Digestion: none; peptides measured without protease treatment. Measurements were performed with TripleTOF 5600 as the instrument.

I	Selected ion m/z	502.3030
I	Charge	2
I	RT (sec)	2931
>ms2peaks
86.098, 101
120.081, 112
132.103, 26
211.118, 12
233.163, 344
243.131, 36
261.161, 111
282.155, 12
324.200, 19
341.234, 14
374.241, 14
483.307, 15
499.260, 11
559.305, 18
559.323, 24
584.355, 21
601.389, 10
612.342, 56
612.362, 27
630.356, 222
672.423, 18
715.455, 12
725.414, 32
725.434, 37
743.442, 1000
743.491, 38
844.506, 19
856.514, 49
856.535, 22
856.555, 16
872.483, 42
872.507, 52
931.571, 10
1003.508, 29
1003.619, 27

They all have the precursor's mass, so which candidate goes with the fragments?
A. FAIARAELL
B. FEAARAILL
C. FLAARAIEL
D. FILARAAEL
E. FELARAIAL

D; FILARAAEL.

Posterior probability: 99%
Peak assignments:
- y1, 132.103
- y5, 559.323
- y6, 630.356
- y8, 856.535
- b2, 261.161
- b3, 374.241
- b5, 601.389
- b6, 672.423
- b7, 743.442
- b8, 872.507
- y2-18, 243.131
- y6-18, 612.342
- b5-17, 584.355
- b7-18, 725.434
- a2, 233.163
- a8, 844.506
- LAR internal, 341.234
- L/I immonium, 86.098
- F immonium, 120.081